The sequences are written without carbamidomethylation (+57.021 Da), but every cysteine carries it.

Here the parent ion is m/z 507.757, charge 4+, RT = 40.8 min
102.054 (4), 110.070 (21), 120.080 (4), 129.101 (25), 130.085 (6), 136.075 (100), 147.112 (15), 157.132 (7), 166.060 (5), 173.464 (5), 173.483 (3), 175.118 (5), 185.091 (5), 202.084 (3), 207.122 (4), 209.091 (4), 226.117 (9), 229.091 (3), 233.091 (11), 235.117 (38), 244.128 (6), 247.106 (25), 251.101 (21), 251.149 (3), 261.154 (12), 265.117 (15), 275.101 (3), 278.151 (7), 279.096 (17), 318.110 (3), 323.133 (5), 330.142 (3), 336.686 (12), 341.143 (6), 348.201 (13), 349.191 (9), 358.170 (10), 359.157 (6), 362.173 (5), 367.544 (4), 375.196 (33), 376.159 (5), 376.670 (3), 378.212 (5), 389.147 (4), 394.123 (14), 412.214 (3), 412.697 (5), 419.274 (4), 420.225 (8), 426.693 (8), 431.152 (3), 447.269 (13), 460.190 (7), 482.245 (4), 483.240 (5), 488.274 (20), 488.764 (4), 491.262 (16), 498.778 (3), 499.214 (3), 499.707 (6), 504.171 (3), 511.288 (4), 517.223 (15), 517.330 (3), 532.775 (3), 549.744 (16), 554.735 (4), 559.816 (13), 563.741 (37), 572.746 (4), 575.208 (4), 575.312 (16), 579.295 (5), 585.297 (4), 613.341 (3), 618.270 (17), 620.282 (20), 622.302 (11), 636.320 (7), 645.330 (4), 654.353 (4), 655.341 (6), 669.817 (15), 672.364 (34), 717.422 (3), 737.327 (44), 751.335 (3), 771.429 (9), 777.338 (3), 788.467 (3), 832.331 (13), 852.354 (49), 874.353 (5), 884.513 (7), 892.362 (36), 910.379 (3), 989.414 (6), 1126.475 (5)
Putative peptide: EYTGTKDDPHIVPSINNK (prob. 99%)
Molecular formula: C88H138N24O31 | Theoretical neutral mass: 2026.9960 Da | Explained intensity: 56% | Backbone bonds with an ion: 11 of 17 | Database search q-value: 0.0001 | Precursor neutral mass: 2026.999 Da | Order not fixed by the main ion series: E1-Y2, T3-D8
Peaks accounted for:
y1 +K: 147.112
y2 +N: 261.154
y3 +N: 375.196
y4 +I: 488.274
y5 +S: 575.312
y6 +P: 672.364
y6++: 336.686
y7 +V: 771.429
y8 +I: 884.513
y9++ +H: 511.288
y10++ +P: 559.816
y16+++: 579.295
b8: 910.379
b10++ +PH: 572.746
y1-H2O: 129.101
y1-NH3: 130.085
y2-NH3: 244.128
y3-NH3: 358.170
y6-H2O: 654.353
y6-NH3: 655.341
b2-H2O: 275.101
b7-H2O: 777.338
b8-H2O: 892.362
b9-H2O: 989.414
b10-H2O: 1126.475
b10-H2O++: 563.741
b11-H2O++: 620.282
b12-H2O++: 669.817
a1: 102.054
a2: 265.117
internal PS: 185.091
internal PH-CO: 207.122
internal NN: 229.091
internal PH: 235.117
internal HI: 251.149
internal PHI: 348.201
internal KDD: 359.157
internal PSIN: 412.214
internal PHIV: 447.269
imm H: 110.070
imm Y: 136.075
Another precursor seems to contribute: YDDMAAAMK/2 at m/z 508.22, with y2 278.151, b2 279.096, y3 349.191, b3 394.123, y4 420.225, y5 491.262, y6 622.302, y7 737.327, y8 852.354

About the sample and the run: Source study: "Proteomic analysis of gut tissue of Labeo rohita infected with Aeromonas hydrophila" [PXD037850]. Sample organism: Labeo rohita. Sample details: material: intestine tissue; treatment: vehicle (PBS injection); time: 48 hours post infection. Digest: trypsin. Tandem mass spectra were obtained on Orbitrap Fusion by means of HCD fragmentation.